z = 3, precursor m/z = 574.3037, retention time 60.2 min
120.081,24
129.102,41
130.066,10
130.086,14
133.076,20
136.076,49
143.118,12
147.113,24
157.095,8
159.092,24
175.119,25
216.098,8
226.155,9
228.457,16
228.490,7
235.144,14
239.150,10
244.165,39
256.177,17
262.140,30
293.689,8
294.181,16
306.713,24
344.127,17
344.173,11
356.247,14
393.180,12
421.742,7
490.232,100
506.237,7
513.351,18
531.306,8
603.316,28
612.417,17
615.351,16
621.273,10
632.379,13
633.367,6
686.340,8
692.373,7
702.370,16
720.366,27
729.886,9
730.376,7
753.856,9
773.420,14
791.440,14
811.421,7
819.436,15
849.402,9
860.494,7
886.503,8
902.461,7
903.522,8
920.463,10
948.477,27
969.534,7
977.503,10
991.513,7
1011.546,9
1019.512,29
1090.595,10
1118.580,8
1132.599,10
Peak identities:
ion	m/z
y1-H2O+	129.102
y1-NH3+	130.086
imm(Y)	136.076
y1+	147.113
a2+	235.144
internal RV	256.177
y2+	262.140
internal PMD	344.127
y3+	393.180
y4+	490.232
y5+	603.316
a6+	692.373
b6+	720.366
y13++	729.886
b13++	730.376
y7+	773.420
a7+	791.440
y14++	811.421
b7+	819.436
y8+	902.461
b8+	948.477
a9+	991.513
b9+	1019.512
b10+	1118.580
Candidate: VYDRVSVEAVLPMDK
Match probability: 99%
Alternative assignments: n/a
Chemical formula: C76H125N19O24S
Bonds covered: 11 of 14
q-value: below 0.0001
Organism: Homo sapiens
Order not fixed by the main ion series: D3-S6

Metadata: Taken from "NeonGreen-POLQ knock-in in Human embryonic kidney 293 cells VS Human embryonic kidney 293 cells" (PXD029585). Derived from Homo sapiens. Experimental condition: strain: HEK-293T; material: nuclear extract; extract: mNeonGreen-Trap immunoprecipitation. The proteins underwent trypsin digestion. Acquisition: HCD on Orbitrap Exploris 480.